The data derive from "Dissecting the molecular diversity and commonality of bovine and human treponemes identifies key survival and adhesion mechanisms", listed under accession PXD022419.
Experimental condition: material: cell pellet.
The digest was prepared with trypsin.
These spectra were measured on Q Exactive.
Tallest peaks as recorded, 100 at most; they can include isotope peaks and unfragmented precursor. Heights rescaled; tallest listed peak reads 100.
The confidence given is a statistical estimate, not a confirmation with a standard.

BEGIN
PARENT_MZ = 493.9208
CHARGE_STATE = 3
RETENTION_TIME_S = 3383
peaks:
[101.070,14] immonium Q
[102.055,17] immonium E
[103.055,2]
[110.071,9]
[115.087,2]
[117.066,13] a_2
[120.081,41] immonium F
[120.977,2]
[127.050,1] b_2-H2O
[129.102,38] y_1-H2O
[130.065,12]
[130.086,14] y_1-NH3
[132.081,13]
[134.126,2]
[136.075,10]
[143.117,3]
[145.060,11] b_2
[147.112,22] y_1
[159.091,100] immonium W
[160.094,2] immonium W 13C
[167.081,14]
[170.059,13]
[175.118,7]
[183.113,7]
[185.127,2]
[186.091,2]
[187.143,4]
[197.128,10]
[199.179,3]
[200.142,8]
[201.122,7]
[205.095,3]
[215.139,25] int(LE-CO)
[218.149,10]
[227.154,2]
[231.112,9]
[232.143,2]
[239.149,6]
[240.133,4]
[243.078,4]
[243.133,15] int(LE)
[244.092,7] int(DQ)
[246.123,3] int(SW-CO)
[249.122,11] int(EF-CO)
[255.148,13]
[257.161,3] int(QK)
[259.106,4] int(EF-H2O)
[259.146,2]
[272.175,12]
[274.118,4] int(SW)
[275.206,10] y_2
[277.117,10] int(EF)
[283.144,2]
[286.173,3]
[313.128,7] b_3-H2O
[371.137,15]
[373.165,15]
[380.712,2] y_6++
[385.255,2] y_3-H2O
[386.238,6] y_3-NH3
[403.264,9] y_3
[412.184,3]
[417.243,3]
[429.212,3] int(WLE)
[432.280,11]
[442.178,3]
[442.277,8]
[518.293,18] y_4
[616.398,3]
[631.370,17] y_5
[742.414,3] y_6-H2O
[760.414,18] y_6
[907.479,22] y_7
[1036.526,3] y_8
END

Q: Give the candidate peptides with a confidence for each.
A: GSWLEFEIDQKK
Confidence: confident, 99%

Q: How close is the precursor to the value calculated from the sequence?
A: Theoretical m/z = 493.9208, thus error = 0.0 ppm.

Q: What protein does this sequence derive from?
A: DNA-directed RNA polymerase subunit beta (rpoB, A0A0B7GX19, Treponema phagedenis), residues 181 to 192 (other genes whose proteins hold it: 3).

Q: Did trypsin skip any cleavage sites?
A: 1, on the C-terminal side of K11.

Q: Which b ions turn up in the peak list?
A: b2.